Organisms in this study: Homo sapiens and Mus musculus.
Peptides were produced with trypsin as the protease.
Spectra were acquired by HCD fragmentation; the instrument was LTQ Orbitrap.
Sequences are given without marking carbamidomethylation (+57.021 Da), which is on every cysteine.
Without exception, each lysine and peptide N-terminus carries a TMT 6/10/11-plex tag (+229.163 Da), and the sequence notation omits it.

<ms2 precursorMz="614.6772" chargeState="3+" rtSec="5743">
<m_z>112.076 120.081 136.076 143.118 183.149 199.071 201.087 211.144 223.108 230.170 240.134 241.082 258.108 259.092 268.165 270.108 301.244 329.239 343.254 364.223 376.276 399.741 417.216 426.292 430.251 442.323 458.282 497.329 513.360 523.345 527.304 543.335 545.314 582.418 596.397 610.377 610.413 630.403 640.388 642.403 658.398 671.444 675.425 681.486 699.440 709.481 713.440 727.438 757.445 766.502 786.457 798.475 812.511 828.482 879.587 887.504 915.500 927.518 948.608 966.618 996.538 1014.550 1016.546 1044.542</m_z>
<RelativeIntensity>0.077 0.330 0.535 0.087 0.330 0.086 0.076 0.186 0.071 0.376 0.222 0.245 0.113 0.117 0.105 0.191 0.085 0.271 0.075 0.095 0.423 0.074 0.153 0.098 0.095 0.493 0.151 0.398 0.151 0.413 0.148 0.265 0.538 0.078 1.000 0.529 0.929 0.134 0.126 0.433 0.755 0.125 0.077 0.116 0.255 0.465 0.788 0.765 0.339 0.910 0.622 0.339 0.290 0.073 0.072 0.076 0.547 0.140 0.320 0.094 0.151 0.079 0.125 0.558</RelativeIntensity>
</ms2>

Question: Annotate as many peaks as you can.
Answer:
376.28 y1+ +K
523.35 y2+ +F
610.38 y3+ +S
757.45 y4+ +F
828.48 y5+ +A
426.29 b2+ +PV
497.33 b3+ +A
596.40 b4+ +V
727.44 b5+ +M
798.48 b6+ +A
927.52 b7+ +E
1014.55 b8+ +S
996.54 b8-H2O+
699.44 a5+
120.08 immonium F
230.17 tag ion

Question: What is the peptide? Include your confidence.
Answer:
- PVAVMAESAFSFK (near certain, 99%)

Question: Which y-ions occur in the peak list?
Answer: y1, y2, y3, y4 and y5.

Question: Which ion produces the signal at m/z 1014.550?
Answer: The peak at m/z 1014.550 comes from b8+, that is, the first 8 residues (PVAVMAES), charge 1+.